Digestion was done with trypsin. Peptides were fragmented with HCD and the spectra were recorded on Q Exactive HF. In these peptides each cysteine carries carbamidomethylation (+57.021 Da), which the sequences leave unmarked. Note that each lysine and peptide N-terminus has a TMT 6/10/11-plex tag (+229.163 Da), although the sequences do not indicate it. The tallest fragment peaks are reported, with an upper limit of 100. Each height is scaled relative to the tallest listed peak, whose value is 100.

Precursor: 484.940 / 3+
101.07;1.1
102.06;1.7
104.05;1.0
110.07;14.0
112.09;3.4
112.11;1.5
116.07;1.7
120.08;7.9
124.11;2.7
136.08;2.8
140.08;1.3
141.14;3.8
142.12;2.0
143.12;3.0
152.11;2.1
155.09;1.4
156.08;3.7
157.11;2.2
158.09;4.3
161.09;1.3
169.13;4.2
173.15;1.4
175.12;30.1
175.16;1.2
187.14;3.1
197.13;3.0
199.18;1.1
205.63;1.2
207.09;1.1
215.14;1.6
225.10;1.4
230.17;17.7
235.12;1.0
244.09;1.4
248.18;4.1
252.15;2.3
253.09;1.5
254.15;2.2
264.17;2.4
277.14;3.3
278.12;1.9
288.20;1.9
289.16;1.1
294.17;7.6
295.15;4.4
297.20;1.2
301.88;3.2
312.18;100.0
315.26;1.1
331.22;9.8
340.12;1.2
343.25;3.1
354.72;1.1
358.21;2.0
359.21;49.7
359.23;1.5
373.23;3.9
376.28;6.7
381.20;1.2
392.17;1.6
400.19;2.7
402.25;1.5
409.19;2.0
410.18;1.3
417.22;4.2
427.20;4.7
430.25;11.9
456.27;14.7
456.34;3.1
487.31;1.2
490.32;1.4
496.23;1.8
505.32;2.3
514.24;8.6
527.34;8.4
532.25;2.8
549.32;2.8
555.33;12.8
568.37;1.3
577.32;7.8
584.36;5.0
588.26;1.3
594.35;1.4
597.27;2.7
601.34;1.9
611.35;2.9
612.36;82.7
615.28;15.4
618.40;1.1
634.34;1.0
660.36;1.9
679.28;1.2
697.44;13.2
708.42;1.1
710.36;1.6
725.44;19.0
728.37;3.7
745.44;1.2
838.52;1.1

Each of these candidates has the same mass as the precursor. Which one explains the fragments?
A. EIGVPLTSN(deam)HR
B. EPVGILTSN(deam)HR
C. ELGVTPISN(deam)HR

Chosen: B (EPVGILTSN(deam)HR).

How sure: 0.99
Fragment annotation: y_2 at 312.18, b_4 at 612.36, b_1 at 359.21, y_1 at 175.12, b_5 at 725.44, cleaved tag at 230.17, y_5 at 615.28, b_2 at 456.27, imm H at 110.07, a_5 at 697.44, b_3 at 555.33, a_1 at 331.22, y_4 at 514.24, a_3 at 527.34, y_2-18 at 294.17, a_4 at 584.36, y_3 at 427.20, y_2-17 at 295.15, y_1-17 at 158.09, internal PV-28 at 169.13, y_6 at 728.37, imm R-17 at 112.09, internal LT-28 at 187.14, internal PV at 197.13, y_5-18 at 597.27, y_1-18 at 157.11, internal PVG at 254.15, y_3-18 at 409.19, y_4-18 at 496.23, imm E at 102.06, internal LT at 215.14, y_6-18 at 710.36, internal N(deam)H at 253.09, b_4-18 at 594.35, internal N(deam)H-28 at 225.10, y_3-17 at 410.18, internal SN(deam)H at 340.12, b_6 at 838.52